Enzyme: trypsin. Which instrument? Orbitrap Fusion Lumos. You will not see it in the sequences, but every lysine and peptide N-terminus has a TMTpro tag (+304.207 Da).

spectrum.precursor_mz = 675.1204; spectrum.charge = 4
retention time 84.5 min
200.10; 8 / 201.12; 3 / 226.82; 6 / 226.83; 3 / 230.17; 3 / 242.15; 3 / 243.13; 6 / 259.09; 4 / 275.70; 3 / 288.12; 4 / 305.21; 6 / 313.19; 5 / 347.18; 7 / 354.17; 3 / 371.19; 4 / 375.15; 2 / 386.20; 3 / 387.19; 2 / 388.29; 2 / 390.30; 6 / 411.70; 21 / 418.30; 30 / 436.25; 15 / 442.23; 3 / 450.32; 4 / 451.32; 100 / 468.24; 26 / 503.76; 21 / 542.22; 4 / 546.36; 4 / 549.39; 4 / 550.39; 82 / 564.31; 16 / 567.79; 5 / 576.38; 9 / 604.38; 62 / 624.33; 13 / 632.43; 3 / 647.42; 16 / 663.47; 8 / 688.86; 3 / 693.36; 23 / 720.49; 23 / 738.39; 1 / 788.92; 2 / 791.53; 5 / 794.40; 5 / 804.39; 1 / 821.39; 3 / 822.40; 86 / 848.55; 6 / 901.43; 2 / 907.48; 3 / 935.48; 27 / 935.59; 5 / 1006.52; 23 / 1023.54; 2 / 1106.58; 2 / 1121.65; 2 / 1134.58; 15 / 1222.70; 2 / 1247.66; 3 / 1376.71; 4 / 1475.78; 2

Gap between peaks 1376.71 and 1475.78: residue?
The interval measures 99.07 and matches valine (V), residue mass 99.07.

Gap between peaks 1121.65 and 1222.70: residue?
The residue mass of threonine (T) is 101.05, which matches the gap of 101.05.

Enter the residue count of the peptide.
The peptide has 20 residues.

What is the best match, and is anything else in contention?
MQEEIAQLEVTGESGAGLVK
ID confidence: 0.99

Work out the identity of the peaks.
451.32 (y1); 822.40 (b4); 550.39 (y2); 935.48 (b5); 693.36 (b3); 1006.52 (b6); 720.49 (y4); 564.31 (b2); 1134.58 (b7); 436.25 (b1); 200.10 (internal AQ); 663.47 (y3); 848.55 (y6); 243.13 (internal EI); 305.21 (cleaved tag); 794.40 (a4); 935.59 (y7); 313.19 (internal IAQ); 791.53 (y5); 371.19 (internal QLE); 288.12 (internal TGE); 1376.71 (b9); 259.09 (internal EE); 201.12 (internal VT); 907.48 (a5); 275.70 (y2^2); 1247.66 (b8); 242.15 (internal QL); 442.23 (internal EIAQ); 1475.78 (b10); 1121.65 (y9); 387.19 (internal EVTG); 1222.70 (y10); 375.15 (internal TGES); 1106.58 (a7); 804.39 (b4-H2O)